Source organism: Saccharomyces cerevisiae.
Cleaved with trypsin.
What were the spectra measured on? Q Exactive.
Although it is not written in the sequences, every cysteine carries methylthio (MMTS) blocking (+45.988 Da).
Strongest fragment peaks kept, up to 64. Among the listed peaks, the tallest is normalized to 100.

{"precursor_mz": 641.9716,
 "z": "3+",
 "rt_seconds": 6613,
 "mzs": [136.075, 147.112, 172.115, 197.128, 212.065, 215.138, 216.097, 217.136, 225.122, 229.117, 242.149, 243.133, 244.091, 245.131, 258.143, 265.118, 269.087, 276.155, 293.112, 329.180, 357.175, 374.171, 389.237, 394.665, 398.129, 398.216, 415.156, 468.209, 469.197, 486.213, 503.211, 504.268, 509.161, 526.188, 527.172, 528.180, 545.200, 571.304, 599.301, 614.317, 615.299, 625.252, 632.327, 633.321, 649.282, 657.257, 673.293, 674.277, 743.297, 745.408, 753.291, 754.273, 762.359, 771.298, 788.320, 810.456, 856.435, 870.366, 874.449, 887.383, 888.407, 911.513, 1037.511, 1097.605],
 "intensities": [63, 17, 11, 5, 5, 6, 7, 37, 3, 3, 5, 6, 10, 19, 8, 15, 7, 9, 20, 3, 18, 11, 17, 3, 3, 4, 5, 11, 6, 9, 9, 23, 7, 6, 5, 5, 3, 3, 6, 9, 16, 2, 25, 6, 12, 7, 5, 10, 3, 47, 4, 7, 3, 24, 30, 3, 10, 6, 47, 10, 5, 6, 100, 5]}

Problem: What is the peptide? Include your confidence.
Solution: MLEEGNNVYEIQDLEK
ID confidence: 0.99

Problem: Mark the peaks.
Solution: 136.075 = Y immonium, 147.112 = y1, 215.138 = internal LE-CO, 216.097 = internal QD-CO, 217.136 = a2, 225.122 = internal LE-H2O, 229.117 = internal DL, 242.149 = internal IQ, 243.133 = internal LE, 244.091 = internal QD, 245.131 = b2, 258.143 = y2-H2O, 265.118 = internal YE-CO, 276.155 = y2, 293.112 = internal YE, 357.175 = internal IQD, 374.171 = b3, 389.237 = y3, 415.156 = internal EGNN, 503.211 = b4, 504.268 = y4, 614.317 = y5-H2O, 615.299 = y5-NH3, 632.327 = y5, 657.257 = b6-NH3, 674.277 = b6, 745.408 = y6, 771.298 = b7-NH3, 788.320 = b7, 856.435 = y7-H2O, 870.366 = b8-NH3, 874.449 = y7, 887.383 = b8, 888.407 = y15-NH3++, 1037.511 = y8

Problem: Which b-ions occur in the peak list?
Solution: b2, b3, b4, b6, b7 and b8.

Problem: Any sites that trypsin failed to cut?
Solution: None present.

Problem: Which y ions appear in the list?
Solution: y1, y2, y3, y4, y5, y6, y7 and y8.

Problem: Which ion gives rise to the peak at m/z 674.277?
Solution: The ion b6 gives the peak at m/z 674.277; it corresponds to the first 6 residues (MLEEGN), charge 1+.